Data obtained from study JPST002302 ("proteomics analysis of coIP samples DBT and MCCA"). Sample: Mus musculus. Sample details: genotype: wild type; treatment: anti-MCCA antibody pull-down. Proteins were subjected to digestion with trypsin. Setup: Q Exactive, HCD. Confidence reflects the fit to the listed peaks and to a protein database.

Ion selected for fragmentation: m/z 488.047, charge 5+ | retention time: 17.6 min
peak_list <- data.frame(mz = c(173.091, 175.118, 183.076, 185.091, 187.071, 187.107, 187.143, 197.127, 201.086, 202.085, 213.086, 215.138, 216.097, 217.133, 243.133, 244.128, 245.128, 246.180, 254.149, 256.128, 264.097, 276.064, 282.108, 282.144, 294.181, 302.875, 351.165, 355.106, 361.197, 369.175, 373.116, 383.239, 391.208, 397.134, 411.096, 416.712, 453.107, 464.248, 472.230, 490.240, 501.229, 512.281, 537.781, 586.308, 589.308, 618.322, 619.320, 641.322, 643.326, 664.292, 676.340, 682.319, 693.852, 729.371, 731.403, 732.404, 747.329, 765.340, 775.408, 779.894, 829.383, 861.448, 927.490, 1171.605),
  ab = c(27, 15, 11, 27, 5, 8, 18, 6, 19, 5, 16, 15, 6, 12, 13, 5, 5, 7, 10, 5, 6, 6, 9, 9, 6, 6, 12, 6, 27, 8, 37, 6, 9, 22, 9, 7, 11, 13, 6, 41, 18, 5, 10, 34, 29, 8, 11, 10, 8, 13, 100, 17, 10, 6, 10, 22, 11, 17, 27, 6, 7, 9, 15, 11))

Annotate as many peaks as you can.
{"246.18": "y2 +VK", "383.24": "y3 +H", "512.28": "y4 +E", "641.32": "y5 +E", "927.49": "y8 +GTK", "464.25": "y8(2+)", "537.78": "y9(2+) +F", "1171.61": "y10 +P", "586.31": "y10(2+)", "391.21": "y10(3+)", "643.33": "y11(2+) +N", "693.85": "y12(2+) +T", "729.37": "y13(2+) +A", "779.89": "y14(2+) +T", "244.13": "b2 +KD", "501.23": "b5 +AGE", "664.29": "b6 +Y", "765.34": "b7 +T", "490.24": "b9(2+) +IT", "747.33": "b7-18"}

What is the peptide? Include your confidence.
1. KDAGEYTITATNPFGTKEEHVK, probability 0.99